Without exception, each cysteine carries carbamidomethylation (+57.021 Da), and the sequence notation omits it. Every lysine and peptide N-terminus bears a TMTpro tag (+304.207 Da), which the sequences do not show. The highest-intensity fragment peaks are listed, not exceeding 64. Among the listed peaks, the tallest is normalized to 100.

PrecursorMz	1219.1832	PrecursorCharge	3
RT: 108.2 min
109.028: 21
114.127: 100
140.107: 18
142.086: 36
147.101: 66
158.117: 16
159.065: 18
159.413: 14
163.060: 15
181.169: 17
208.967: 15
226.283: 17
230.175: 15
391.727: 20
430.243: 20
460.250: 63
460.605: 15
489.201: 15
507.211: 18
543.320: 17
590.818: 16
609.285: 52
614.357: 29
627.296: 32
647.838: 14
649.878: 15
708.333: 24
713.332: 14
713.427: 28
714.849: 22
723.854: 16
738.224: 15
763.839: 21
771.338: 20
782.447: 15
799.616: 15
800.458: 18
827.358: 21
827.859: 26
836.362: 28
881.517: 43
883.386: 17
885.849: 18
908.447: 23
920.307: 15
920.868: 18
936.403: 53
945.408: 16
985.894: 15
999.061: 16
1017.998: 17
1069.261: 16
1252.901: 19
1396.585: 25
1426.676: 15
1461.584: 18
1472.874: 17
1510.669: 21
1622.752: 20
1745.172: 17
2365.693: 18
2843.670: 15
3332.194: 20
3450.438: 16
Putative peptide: THAVS(ph)VSETDDY(ph)AEIIDEEDTYTM(ox)PSTR (outside chance); alternatively THAVSVS(ph)ETDDY(ph)AEIIDEEDTYTM(ox)PSTR (outside chance); alternatively THAVSVSET(ph)DDY(ph)AEIIDEEDTYTM(ox)PSTR (outside chance)
Too few site-determining ions to place the modification firmly.
Neutral mass: 3654.528 Da
Interpreted peaks under the best match: 391.73 b5-H3PO4++ | 460.25 y4 | 543.32 b2 | 614.36 b3 | 708.33 y6 | 713.43 b4 | 714.85 b11-H3PO4++ | 763.84 b11++ | 782.45 b5-H3PO4 | 836.36 b12-H3PO4++ | 881.52 b6-H3PO4 | 908.45 y8-CH4SO | 920.87 b13++ | 936.40 b14-H3PO4++ | 1396.59 y12-CH4SO | 1622.75 y14-CH4SO

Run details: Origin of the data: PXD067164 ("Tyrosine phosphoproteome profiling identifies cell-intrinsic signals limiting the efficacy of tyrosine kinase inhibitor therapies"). The sample was sourced from Homo sapiens. Urea lysis, reduction/alkylation, trypsin digestion, C18 desalting, TMTpro labelling and pooling, anti-phosphotyrosine (4G10, PT-66) immunoprecipitation plus Fe-NTA enrichment; 140-min C18 nanoLC gradient, DDA on Orbitrap Exploris 480. The sample: material: cultured cancer cells; medium: RPMI-1640 with 10% FBS; extract: phosphotyrosine peptide immunoprecipitation then Fe-NTA enrichment. The peptides come from proteins digested with trypsin. The fragmentation method was HCD, and the measurements were made on Orbitrap Exploris 480.